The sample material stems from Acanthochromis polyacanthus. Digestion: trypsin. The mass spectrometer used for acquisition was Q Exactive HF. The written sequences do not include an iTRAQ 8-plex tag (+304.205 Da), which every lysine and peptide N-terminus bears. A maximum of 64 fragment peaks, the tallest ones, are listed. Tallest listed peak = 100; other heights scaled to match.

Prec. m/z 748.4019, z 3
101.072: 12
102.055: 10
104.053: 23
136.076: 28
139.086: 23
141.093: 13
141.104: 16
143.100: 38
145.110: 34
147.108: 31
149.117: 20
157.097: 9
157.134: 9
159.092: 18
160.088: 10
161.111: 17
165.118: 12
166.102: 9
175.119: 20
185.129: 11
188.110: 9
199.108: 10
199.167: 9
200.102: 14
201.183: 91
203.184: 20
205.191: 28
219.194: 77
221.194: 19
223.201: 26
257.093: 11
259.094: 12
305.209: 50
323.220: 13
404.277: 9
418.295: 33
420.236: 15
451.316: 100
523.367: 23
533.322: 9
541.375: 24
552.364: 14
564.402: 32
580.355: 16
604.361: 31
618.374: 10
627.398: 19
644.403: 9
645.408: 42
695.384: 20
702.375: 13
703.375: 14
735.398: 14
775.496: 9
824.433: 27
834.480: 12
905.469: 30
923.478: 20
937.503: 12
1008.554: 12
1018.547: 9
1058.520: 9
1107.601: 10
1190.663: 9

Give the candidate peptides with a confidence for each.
{"DLAMTSLAQAIEDEK": 0.99}

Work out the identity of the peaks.
| m/z | ion |
|---|---|
| 101.072 | imm(Q) |
| 102.055 | imm(E) |
| 104.053 | imm(M) |
| 420.236 | b1 |
| 451.316 | y1 |
| 533.322 | b2 |
| 580.355 | y2 |
| 604.361 | b3 |
| 695.384 | y3 |
| 735.398 | b4 |
| 824.433 | y4 |
| 905.469 | b6-H2O |
| 923.478 | b6 |
| 937.503 | y5 |
| 1008.554 | y6 |
| 1018.547 | b7-H2O |
| 1107.601 | b8 |

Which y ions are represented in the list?
y1, y2, y3, y4, y5 and y6.

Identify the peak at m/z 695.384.
The m/z 695.384 peak is y3, meaning the last 3 residues (DEK), charge 1+.